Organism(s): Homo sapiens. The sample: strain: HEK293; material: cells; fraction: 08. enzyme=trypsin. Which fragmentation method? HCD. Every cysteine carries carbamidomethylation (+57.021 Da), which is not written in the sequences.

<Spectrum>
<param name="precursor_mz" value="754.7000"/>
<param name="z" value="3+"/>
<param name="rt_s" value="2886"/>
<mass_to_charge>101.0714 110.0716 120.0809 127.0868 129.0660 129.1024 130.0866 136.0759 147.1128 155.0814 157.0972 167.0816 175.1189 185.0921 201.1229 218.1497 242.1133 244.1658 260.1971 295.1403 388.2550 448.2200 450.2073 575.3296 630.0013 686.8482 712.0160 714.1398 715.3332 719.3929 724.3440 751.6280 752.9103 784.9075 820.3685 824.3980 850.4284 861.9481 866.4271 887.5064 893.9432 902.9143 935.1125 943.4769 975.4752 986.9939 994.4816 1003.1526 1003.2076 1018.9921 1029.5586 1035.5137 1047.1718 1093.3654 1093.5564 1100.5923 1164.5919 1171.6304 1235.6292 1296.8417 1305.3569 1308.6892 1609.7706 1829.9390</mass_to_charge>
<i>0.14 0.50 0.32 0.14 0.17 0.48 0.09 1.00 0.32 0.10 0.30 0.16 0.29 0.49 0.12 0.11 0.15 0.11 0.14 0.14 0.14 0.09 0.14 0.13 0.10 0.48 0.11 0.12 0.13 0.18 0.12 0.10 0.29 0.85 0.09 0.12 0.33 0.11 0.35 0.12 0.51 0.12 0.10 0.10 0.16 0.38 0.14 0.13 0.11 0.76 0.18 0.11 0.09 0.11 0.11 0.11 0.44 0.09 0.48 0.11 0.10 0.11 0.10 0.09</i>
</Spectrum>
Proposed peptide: AGPSYSMPVHAAVQM(+15.99)TTEQLK
Match confidence: high
Modified residues: oxidation on M15; Molecular formula: C97H156N26O32S2; Error: -1.7 ppm; Bonds covered: 16 of 20; From protein: Helicase-like transcription factor (HLTF, Q14527); Species: Homo sapiens; Observed mass: 2261.078 Da; Order not fixed by the main ion series: A1-G2, P8-V9, T16-E18
Peak identities: y1 = 147.1128, y2 = 260.1971, y3 = 388.2550, y6 = 719.3929, y7 = 866.4271, y8 = 994.4816, y9 = 1093.5564, y10 = 1164.5919, y11 = 1235.6292, y12(2+) = 686.8482, y14(2+) = 784.9075, y15(2+) = 850.4284, y16(2+) = 893.9432, y17(2+) = 975.4752, y18(2+) = 1018.9921, y19(3+) = 712.0160, b2 = 129.0660, y1-H2O = 129.1024, y1-NH3 = 130.0866, y9-CH4SO = 1029.5586, y10-CH4SO = 1100.5923, y11-CH4SO = 1171.6304, y12-CH4SO = 1308.6892, y14-CH4SO(2+) = 752.9103, y16-CH4SO(2+) = 861.9481, y17-CH4SO(2+) = 943.4769, y18-CH4SO(2+) = 986.9939, b4-H2O = 295.1403, a2 = 101.0714, internal GP-CO = 127.0868, internal GP = 155.0814, internal PS-CO = 157.0972, internal PS-H2O = 167.0816, internal PS = 185.0921, internal GPS = 242.1133, internal PVHAAV = 575.3296, imm H = 110.0716, imm Y = 136.0759